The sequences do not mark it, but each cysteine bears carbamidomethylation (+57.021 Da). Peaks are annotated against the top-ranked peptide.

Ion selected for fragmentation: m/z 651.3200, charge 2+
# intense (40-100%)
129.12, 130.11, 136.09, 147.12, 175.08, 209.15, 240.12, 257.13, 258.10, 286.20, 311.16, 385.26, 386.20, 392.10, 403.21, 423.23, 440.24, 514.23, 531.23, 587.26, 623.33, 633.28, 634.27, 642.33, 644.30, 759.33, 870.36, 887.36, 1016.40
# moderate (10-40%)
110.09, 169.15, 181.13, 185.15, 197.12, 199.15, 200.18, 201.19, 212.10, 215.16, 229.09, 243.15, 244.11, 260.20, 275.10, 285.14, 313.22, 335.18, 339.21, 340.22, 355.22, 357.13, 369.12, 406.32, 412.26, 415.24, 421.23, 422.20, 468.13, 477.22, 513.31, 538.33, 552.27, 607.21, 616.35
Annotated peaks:
- 147.12: y1
- 275.10: y2
- 403.21: y3
- 531.23: y4
- 644.30: y5
- 759.33: y6
- 887.36: y7
- 1016.40: y8
- 286.20: b3
- 415.24: b4
- 257.13: y2-H2O
- 513.31: y4-H2O
- 258.10: a3
- 642.33: precursor-H2O^2+
Best candidate: DGIEQDLQQQK (0.99)
Formula: C53H88N16O22
Monoisotopic mass: 1300.6259 Da
Error: -0.4 ppm
Explained intensity: 28%
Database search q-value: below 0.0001
Measured neutral mass: 1300.625 Da

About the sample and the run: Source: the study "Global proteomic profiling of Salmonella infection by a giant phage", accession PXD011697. Source species: Salmonella phage SPN3US. Conditions of this sample: material: cells; medium: M9CA medium with glucose. Protease used: trypsin. For these measurements the instrument was Orbitrap Fusion Lumos. The fragment scans are low resolution (about ±0.5 m/z).